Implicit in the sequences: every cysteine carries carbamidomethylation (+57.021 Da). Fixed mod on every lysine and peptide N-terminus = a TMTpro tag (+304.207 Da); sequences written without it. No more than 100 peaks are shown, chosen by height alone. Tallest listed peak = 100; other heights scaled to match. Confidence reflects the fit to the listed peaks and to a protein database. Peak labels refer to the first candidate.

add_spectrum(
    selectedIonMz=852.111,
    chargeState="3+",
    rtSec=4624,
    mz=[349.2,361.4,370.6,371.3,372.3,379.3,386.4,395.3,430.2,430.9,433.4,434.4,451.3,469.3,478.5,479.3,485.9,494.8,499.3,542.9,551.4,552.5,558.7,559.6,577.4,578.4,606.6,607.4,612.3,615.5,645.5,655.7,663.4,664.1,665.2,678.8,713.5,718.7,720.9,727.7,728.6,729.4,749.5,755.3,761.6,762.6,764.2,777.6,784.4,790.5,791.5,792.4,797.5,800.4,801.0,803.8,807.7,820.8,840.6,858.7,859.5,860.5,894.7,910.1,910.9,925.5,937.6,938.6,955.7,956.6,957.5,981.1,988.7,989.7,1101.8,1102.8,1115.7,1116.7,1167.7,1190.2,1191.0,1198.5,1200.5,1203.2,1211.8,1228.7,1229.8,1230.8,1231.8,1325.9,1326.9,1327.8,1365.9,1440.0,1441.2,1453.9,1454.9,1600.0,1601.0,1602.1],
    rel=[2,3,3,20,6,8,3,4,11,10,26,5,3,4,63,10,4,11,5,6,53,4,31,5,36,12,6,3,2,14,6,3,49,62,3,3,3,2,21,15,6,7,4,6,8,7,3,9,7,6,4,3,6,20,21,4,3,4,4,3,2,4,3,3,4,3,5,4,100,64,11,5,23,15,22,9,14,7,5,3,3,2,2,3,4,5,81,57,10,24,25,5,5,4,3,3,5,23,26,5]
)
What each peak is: [(577.4, "y5+"), (761.6, "y7+ +PS"), (858.7, "y8+ +P"), (430.2, "y8++"), (955.7, "y9+ +P"), (478.5, "y9++"), (1115.7, "y10+ +C"), (558.7, "y10++"), (1228.7, "y11+ +L"), (1325.9, "y12+ +P"), (663.4, "y12++"), (1453.9, "y13+ +Q"), (727.7, "y13++"), (433.4, "b1+ +Q"), (645.5, "b3+ +PD"), (860.5, "b6+ +SGA"), (430.9, "b6++"), (988.7, "b7+ +Q"), (1101.8, "b8+ +I"), (551.4, "b8++"), (1229.8, "b9+ +Q"), (1326.9, "b10+ +P"), (1440.0, "b11+ +L"), (720.9, "b11++"), (1600.0, "b12+ +C"), (800.4, "b12++"), (434.4, "b1+ M+1"), (578.4, "y5+ M+1"), (956.6, "y9+ M+1"), (1102.8, "b8+ M+1"), (1116.7, "y10+ M+1"), (1230.8, "b9+ M+1"), (1327.8, "b10+ M+1"), (1441.2, "b11+ M+1"), (1601.0, "b12+ M+1")]
Suggested sequence: QPDSGAQIQPLCPPPSPGTFR
How sure: secure, 99%
Elemental formula: C106[13C]7H177N29[15N]2O34S

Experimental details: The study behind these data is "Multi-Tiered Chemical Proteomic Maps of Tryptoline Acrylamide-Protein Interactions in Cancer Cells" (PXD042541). Species: Homo sapiens. Sample conditions: strain: Ramos; material: cells. Digest: trypsin. Peptide fragmentation: CID. Fragment m/z values are accurate only to about 0.5.